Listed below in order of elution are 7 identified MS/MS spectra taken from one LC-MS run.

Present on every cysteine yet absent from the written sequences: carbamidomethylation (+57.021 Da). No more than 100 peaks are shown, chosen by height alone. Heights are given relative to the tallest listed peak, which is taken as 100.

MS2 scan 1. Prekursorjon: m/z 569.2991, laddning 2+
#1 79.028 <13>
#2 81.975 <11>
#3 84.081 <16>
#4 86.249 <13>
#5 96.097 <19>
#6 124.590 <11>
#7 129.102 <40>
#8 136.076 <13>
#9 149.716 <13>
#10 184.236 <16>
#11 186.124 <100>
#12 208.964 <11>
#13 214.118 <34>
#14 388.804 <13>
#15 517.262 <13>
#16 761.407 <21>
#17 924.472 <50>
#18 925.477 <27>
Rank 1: NVYTEEVKR 90%
Modified residues: none | Elemental formula: C49H80N14O17 | Monoisotopic mass: 1136.5826 Da
Identified fragments: Imm-K-NH3 (84.081) | Imm-Y (136.076) | a2 (186.124) | b2 (214.118) | y6 (761.407) | y7 (924.472) | y7 iso1 (925.477)

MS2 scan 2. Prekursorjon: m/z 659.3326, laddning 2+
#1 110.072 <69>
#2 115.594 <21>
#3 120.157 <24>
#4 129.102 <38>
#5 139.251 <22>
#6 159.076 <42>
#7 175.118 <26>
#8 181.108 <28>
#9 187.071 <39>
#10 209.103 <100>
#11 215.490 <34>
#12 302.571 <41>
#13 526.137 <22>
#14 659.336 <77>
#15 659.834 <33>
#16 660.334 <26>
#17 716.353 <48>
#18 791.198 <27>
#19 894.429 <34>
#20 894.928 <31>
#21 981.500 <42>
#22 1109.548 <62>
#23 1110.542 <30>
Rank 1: HAQDYLTGVTGR 90%
Modified residues: none | Elemental formula: C56H88N18O19 | Monoisotopic mass: 1316.6473 Da
Identified fragments: Imm-H (110.072) | internal-TG (159.076) | y1 (175.118) | a2 (181.108) | b2 (209.103) | precursor^2 (659.336) | precursor^2 iso1 (659.834) | precursor^2 iso2 (660.334) | y9 (981.500) | y10 (1109.548) | y10 iso1 (1110.542)

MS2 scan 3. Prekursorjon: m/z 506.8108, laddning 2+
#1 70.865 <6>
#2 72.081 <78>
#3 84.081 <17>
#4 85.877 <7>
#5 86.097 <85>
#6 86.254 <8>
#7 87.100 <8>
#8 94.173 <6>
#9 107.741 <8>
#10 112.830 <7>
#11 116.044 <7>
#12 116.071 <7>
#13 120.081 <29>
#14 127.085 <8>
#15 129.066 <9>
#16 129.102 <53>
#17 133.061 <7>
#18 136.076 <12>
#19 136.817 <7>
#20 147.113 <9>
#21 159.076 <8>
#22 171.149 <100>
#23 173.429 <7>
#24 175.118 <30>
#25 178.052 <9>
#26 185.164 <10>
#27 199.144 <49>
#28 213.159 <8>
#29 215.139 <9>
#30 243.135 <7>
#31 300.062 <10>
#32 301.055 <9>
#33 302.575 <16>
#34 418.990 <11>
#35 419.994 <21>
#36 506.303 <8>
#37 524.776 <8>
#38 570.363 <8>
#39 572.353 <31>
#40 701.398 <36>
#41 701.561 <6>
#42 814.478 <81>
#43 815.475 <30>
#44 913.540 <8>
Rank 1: VVLENAIVR 99%
Modified residues: none | Elemental formula: C45H81N13O13 | Monoisotopic mass: 1011.6077 Da
Identified fragments: Imm-V (72.081) | Imm-L/I (86.097) | Imm-L/I iso1 (87.100) | a2 (171.149) | y1 (175.118) | internal-VL-CO (185.164) | b2 (199.144) | internal-VL (213.159) | internal-LE-CO (215.139) | internal-LE (243.135) | y5 (572.353) | y6 (701.398) | y7 (814.478) | y7 iso1 (815.475) | y8 (913.540)

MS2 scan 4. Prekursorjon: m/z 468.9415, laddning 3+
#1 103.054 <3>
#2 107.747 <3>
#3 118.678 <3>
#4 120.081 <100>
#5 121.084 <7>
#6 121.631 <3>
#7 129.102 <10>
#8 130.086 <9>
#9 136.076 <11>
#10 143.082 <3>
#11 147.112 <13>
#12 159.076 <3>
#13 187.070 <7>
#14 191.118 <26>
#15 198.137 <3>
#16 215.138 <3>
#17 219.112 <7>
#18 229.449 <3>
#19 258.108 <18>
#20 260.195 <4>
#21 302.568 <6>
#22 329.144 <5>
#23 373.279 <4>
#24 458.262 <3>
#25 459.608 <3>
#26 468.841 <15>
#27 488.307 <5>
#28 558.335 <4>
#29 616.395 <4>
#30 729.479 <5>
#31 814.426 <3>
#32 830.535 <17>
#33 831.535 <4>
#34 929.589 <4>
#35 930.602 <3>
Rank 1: FAADAVTLKDILK 99%
Modified residues: none | Elemental formula: C65H109N15O19 | Monoisotopic mass: 1403.8024 Da
Identified fragments: Imm-F (120.081) | Imm-F iso1 (121.084) | y1-H2O (129.102) | y1-NH3 (130.086) | internal-AA (143.082) | y1 (147.112) | internal-AD-CO (159.076) | internal-AD (187.070) | a2 (191.118) | internal-TL (215.138) | b2 (219.112) | internal-AAD (258.108) | y2 (260.195) | internal-AADA (329.144) | y3 (373.279) | y4 (488.307) | y10^2 (558.335) | y5 (616.395) | y6 (729.479) | y7 (830.535) | y7 iso1 (831.535) | y8 (929.589)

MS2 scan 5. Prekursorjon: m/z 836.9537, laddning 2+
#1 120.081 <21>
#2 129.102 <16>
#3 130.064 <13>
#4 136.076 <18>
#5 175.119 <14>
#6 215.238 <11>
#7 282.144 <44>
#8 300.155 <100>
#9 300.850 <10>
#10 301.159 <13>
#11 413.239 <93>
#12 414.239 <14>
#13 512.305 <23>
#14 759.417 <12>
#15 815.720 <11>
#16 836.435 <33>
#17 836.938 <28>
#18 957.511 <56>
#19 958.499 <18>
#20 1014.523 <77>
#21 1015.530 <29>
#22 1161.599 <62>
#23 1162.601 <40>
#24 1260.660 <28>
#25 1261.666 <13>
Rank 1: (+42.01)-ASVIVFGPTGAVGSAAAR 90%
Modified residues: acetylation on the N-terminus | Elemental formula: C74H121N21O23 | Monoisotopic mass: 1671.8944 Da
Identified fragments: Imm-F (120.081) | y1 (175.119) | b3-H2O (282.144) | b3 (300.155) | b3 iso1 (301.159) | b4 (413.239) | b4 iso1 (414.239) | b5 (512.305) | y9 (759.417) | y11 (957.511) | y12 (1014.523) | y12 iso1 (1015.530) | y13 (1161.599) | y13 iso1 (1162.601) | y14 (1260.660) | y14 iso1 (1261.666)

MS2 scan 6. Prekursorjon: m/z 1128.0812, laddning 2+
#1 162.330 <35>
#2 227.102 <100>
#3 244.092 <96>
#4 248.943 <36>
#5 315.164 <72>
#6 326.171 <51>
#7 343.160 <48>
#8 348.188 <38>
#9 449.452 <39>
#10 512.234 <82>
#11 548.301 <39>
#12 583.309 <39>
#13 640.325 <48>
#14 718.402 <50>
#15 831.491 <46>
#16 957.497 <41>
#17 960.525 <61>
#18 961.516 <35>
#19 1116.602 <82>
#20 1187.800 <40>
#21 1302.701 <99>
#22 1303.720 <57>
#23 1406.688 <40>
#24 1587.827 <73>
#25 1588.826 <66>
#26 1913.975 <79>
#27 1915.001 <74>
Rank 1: GEGVPEVGEVWGVELGLSLGSGK 90%
Modified residues: none | Elemental formula: C100H159N25O34 | Monoisotopic mass: 2254.1481 Da
Identified fragments: b3 (244.092) | a4 (315.164) | internal-VPE (326.171) | b4 (343.160) | y4 (348.188) | internal-PEVGE (512.234) | y6 (548.301) | y8 (718.402) | y9 (831.491) | y10 (960.525) | y13 (1302.701) | y16 (1587.827) | y16 iso1 (1588.826)

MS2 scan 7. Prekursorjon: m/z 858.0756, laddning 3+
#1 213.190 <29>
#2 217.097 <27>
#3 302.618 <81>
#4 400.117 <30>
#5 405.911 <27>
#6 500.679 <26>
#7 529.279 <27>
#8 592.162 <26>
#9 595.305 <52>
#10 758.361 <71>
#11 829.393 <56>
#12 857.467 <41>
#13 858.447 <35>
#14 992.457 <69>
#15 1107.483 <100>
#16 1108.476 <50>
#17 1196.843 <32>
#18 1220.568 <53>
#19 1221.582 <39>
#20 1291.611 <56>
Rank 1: FSSDLSPLM(+15.99)SSLALDYAYCIFR 90%
Modified residues: oxidation on M9 | Elemental formula: C116H174N26O36S2 | Monoisotopic mass: 2571.2025 Da
Identified fragments: b2-H2O (217.097) | y4 (595.305) | y5 (758.361) | y6 (829.393) | y7 (992.457) | y8 (1107.483) | y9 (1220.568) | y9 iso1 (1221.582) | y10 (1291.611)

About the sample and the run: The specimen is from Aspergillus brasiliensis CBS 101740. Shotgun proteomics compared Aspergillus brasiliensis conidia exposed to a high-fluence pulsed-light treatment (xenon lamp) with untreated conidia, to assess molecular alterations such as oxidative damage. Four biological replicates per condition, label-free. Sample details: strain: CBS 101740; material: conidia; treatment: pulsed light; dose: 1.24 J/cm2. Proteins were digested with trypsin. Which instrument? Q Exactive HF.